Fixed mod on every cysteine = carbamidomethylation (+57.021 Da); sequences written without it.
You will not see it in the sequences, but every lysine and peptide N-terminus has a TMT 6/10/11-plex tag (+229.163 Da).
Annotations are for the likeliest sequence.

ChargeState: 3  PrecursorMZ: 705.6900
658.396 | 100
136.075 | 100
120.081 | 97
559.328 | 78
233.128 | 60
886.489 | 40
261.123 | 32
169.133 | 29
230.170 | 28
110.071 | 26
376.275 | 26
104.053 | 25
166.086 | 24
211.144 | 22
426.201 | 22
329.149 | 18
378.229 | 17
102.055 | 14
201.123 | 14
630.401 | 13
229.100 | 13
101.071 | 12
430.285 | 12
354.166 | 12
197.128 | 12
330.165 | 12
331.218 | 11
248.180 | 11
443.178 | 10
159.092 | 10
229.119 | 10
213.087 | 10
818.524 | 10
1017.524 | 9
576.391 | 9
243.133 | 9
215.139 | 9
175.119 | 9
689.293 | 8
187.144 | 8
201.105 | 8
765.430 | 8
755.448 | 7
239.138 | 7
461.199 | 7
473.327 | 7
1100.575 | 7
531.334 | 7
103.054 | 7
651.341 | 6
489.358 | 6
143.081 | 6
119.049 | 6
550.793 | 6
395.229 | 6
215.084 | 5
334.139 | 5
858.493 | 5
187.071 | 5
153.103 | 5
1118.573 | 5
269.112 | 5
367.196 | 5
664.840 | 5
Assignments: 166.086 is y1, 329.149 is y2, 426.201 is y3, 331.218 is b1, 430.285 is b2, 559.328 is b3, 658.396 is b4, 755.448 is b5, 886.489 is b6, 1017.524 is b7, 1118.573 is b8, 1100.575 is b8-H2O, 531.334 is a3, 630.401 is a4, 858.493 is a6, 169.133 is internal-VP-CO, 187.144 is internal-TL-CO, 197.128 is internal-VP, 201.105 is internal-PM-CO, 201.123 is internal-VE-CO, 215.139 is internal-TL, 229.100 is internal-PM, 229.119 is internal-VE, 233.128 is internal-PY-CO, 243.133 is internal-LE, 261.123 is internal-PY, 330.165 is internal-TLD, 689.293 is internal-PMMTLD, 102.055 is imm(E), 104.053 is imm(M), 120.081 is imm(F), 136.075 is imm(Y), 230.170 is intact tag
Best candidate: TVEVPMMTLDLETPYF
P(correct): 99%
Formula: C94[13C]4H152N17[15N]O29S2
Calculated monoisotopic mass: 2114.0519 Da
Precursor mass error: -1.7 ppm
Intensity explained: 74%
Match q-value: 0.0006
Measured neutral mass: 2114.048 Da
Peptide ends: one end was not made by the enzyme
Order not shown by the fragments: L9-T13

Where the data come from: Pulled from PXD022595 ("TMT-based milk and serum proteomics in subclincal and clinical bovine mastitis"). The sample was obtained from Bos taurus. Protease for the digest: trypsin. Acquired on Q Exactive.